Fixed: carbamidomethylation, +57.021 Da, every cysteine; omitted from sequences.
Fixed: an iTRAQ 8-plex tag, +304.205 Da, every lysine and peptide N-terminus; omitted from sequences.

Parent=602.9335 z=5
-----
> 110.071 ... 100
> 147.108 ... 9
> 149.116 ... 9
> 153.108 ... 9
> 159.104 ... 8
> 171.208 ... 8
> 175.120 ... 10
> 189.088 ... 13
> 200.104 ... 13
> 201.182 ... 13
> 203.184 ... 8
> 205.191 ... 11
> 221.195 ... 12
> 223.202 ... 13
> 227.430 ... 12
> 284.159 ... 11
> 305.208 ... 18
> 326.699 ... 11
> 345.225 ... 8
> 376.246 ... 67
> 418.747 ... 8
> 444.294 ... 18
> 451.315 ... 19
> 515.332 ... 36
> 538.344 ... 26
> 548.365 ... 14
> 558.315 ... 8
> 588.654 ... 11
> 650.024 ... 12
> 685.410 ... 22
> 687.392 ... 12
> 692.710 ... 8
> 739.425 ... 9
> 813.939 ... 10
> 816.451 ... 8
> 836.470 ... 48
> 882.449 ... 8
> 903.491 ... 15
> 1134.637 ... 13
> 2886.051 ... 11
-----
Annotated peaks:
175.120 → y1
345.225 → y3
444.294 → y4
515.332 → y5
326.699 → y6++
739.425 → y7
836.470 → y8
418.747 → y8++
1134.637 → y11
376.246 → b1
687.392 → b4
813.939 → b9++
588.654 → b10+++
650.024 → b12+++
692.710 → b13+++
200.104 → AQ internal
284.159 → VPS internal
110.071 → imm(H)
Candidate: APVDAFKECHLAQVPSHAVVAR
Confidence: 99%
Calculated monoisotopic mass: 3009.6432 Da
Share of listed intensity explained: 60%
Observed mass: 3009.631 Da
Order taken from the database: P2-D4, A5-C9, V20-A21

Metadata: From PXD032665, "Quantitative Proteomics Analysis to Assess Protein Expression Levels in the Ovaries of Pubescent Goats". Organism: Capra hircus. The digesting enzyme was trypsin. Spectra from Q Exactive HF.